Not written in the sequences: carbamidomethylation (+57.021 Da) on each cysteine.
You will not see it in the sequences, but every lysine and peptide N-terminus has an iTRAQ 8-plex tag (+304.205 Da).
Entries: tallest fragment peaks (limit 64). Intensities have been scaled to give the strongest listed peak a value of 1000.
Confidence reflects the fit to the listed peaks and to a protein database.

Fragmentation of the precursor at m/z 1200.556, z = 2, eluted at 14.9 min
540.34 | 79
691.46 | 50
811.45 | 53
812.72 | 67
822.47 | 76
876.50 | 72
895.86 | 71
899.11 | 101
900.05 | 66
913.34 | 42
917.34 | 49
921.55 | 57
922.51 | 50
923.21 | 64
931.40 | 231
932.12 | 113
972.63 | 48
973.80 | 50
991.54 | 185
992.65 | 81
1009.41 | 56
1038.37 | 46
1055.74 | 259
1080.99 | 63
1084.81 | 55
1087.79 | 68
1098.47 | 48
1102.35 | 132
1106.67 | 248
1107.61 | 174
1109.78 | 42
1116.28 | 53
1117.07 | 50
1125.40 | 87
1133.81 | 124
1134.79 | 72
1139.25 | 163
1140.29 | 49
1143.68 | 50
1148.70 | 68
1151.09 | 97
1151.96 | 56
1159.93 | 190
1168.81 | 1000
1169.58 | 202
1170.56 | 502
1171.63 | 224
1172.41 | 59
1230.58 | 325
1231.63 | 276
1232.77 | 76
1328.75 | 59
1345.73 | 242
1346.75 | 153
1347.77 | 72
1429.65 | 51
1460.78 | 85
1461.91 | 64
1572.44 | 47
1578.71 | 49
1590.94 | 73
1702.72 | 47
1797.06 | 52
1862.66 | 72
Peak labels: y5 (540.34), b5 (811.45), y15 2+ or b12 2+ (931.40), y6 (972.63), b7-NH3 (1038.37), b7 (1055.74), b16-H2O 2+ (1139.25), y8 (1143.68), b8 (1170.56), b8 iso1 (1171.63), y9 (1230.58), y9 iso1 (1231.63), y10-NH3 (1328.75), y10 (1345.73), y10 iso1 (1346.75), y11 (1460.78), y11 iso1 (1461.91)
Ranking:
1. SM(+15.99)GSQEDDSGNKPSSYS (fairly confident, 90%)
Modifications: oxidation on M2
Chemical formula: C83[13C]14H154N26[15N]2O40S
Calculated monoisotopic mass: 2399.1008 Da
Explained intensity: 38%
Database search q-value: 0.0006
Protein match: COP9 signalosome complex subunit 3 (Cops3, Q68FW9)
Protein positions: 407-423
Observed mass: 2399.097 Da

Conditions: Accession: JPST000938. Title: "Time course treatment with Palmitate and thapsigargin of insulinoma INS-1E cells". Sample: Rattus rattus. Sample details: material: INS-1E insulinoma cells; strain: INS-1E. Proteins were subjected to digestion with trypsin. Tandem mass spectra were obtained on LTQ Orbitrap Velos by means of CID fragmentation. Fragment tolerance: 0.5 m/z.